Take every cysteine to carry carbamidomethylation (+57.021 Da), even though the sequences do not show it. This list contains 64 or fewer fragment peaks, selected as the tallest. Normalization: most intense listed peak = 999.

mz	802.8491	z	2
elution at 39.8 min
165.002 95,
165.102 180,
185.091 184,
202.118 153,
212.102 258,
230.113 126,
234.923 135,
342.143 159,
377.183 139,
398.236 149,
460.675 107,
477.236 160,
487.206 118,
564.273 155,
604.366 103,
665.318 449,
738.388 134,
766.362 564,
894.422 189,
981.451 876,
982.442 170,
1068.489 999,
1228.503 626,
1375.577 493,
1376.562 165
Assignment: QTFCSSQTTSNTSR
Est. probability: 0.99
Modified residues: only the fixed ones | Formula: C62H101N21O27S | Calculated monoisotopic mass: 1603.6896 Da | Precursor mass error: -3.7 ppm | Share of listed intensity explained: 75% | Bonds covered: 9 of 13 | Neutral mass: 1603.684 Da | Order not fixed by the main ion series: Q1-T2, N11-R14
Matched peaks: 477.236 y4+ | 564.273 y5+ | 665.318 y6+ | 766.362 y7+ | 894.422 y8+ | 981.451 y9+ | 1068.489 y10+ | 1228.503 y11+ | 1375.577 y12+ | 230.113 b2+ | 377.183 b3+ | 212.102 b2-H2O+ | 202.118 a2+

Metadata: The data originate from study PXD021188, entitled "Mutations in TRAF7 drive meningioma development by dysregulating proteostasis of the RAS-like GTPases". Sampled organism(s): Homo sapiens. The digesting enzyme was trypsin. For these measurements the instrument was Q Exactive HF.